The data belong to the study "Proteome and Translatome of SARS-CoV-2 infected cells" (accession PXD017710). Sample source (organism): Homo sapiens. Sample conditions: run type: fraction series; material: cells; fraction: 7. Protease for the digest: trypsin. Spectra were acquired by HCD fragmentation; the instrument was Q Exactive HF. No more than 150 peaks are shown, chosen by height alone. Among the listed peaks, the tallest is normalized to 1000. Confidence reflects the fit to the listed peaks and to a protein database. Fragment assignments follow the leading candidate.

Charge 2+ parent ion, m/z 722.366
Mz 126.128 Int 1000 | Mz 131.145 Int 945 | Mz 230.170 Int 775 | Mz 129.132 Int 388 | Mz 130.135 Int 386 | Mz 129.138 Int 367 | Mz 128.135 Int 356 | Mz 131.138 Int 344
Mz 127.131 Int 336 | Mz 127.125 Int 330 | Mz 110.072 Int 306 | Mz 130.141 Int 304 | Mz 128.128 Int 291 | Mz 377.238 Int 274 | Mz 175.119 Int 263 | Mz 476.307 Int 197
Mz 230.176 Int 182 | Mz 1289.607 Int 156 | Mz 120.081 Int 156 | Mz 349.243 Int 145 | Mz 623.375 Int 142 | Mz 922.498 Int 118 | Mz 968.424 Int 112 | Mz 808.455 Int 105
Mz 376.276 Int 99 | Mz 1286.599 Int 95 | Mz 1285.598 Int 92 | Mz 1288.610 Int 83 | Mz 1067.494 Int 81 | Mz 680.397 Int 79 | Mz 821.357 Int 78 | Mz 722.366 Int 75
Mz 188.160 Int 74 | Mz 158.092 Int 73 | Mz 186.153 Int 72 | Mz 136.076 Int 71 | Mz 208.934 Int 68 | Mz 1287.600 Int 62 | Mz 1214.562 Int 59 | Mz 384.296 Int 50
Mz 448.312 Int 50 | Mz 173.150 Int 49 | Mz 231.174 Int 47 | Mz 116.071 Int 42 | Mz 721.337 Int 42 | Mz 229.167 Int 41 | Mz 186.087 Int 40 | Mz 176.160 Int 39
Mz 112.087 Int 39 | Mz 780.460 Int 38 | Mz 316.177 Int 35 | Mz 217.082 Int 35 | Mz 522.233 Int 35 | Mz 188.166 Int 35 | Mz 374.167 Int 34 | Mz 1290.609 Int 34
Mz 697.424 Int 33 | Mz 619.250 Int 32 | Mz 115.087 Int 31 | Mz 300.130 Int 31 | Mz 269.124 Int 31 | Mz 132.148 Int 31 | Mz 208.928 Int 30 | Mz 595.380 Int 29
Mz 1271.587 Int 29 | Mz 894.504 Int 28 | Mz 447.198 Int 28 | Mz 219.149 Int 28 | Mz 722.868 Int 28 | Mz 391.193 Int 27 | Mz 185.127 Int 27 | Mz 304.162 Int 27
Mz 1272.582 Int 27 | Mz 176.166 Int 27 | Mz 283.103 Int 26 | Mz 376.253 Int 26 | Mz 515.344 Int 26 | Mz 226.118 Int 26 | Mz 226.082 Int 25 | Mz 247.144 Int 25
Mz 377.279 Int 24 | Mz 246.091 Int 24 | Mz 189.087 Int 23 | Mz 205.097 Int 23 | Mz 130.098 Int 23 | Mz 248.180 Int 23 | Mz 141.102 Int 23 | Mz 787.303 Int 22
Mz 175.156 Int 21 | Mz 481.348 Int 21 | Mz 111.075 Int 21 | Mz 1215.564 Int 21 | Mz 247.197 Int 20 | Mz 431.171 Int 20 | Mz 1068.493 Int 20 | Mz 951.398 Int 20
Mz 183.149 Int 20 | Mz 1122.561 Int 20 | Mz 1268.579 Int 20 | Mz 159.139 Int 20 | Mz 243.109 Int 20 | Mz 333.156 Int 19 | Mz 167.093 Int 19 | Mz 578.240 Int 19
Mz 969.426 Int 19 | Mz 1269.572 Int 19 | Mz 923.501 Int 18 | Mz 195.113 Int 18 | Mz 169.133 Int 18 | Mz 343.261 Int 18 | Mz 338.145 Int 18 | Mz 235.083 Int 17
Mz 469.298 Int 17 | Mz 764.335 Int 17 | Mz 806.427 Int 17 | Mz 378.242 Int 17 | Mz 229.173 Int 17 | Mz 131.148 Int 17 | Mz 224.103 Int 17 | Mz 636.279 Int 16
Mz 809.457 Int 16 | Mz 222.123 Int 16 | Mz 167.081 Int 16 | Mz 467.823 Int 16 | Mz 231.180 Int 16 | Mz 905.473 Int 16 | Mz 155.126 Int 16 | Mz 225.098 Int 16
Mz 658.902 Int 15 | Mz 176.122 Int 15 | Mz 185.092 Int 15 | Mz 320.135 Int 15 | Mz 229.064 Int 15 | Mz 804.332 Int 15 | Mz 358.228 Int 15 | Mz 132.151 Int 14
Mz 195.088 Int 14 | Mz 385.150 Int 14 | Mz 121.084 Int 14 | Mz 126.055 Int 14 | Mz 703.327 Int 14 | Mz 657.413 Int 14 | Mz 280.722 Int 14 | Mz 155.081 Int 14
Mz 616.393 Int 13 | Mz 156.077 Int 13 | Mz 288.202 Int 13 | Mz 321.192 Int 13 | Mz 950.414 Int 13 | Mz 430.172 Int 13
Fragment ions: R-NH3 immonium at 112.087, F immonium at 120.081, F immonium 13C at 121.084, reporter ion at 126.128, reporter ion at 127.125, reporter ion at 127.131, reporter ion at 128.128, reporter ion at 128.135, reporter ion at 129.132, reporter ion at 129.138, reporter ion at 130.135, reporter ion at 130.141, reporter ion at 131.138, reporter ion at 131.145, reporter ion at 131.148, reporter ion 13C at 132.148, y1-NH3 at 158.092, y1 at 175.119, y1 13C at 176.122, cleaved tag at 230.170, cleaved tag 13C at 231.174, int(GQN) at 300.130, y2 at 304.162, int(FGQ) at 333.156, a1 at 349.243, y3-NH3 at 374.167, b1 at 377.238, b1 13C at 378.242, y3 at 391.193, int(GQNM) at 431.171, int(FGQN) at 447.198, a2 at 448.312, b2 at 476.307, y4 at 522.233, a3 at 595.380, y5-NH3 at 619.250, b3 at 623.375, y5 at 636.279, b4 at 680.397, parent++ at 722.366, parent++ 13C at 722.868, y6 at 764.335, a5 at 780.460, y7-NH3 at 804.332, b5 at 808.455, b5 13C at 809.457, y7 at 821.357, a6 at 894.504, b6-NH3 at 905.473, b6 at 922.498, b6 13C at 923.501, y8-H2O at 950.414, y8-NH3 at 951.398, y8 at 968.424, y8 13C at 969.426, y9 at 1067.494, y9 13C at 1068.493, b8-H2O at 1122.561
Proposed sequence: [TMT6plex]-FVFGQNMSER
Certainty: confident
PTMs: a TMT 6/10/11-plex tag on the N-terminus
Molecular formula: C61[13C]4H99N16[15N]O18S
Intensity explained: 73%
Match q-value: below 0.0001
Source protein: Ran-binding protein 3 (RANBP3, Q9H6Z4)
Residues: 321-330
Taxon: Homo sapiens
Measured neutral mass: 1442.717 Da